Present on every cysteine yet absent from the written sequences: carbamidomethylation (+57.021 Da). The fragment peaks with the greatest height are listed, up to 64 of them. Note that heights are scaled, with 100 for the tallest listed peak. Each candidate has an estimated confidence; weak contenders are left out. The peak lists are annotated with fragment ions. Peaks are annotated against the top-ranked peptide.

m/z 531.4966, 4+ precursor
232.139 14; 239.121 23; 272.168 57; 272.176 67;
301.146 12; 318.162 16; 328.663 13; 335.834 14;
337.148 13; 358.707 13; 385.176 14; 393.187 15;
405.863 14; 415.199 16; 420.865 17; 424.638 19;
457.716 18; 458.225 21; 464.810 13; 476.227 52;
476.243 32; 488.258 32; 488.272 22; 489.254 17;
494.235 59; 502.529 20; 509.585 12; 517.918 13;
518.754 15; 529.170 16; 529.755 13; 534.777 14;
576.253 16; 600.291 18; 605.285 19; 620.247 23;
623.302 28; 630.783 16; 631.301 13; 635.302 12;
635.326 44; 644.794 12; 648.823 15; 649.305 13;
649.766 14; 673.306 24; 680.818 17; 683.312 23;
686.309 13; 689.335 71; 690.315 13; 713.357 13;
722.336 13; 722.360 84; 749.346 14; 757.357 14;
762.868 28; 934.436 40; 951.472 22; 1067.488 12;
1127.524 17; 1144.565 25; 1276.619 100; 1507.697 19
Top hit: no peptide assigned
Observed mass: 2121.957 Da

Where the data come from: The sample was sourced from Arabidopsis thaliana. The sample: material: seedlings; time: 10 days; extract: anti-GFP immunoprecipitation. The proteins had been digested by trypsin. Instrument used: timsTOF Pro. Fragmentation used: CID.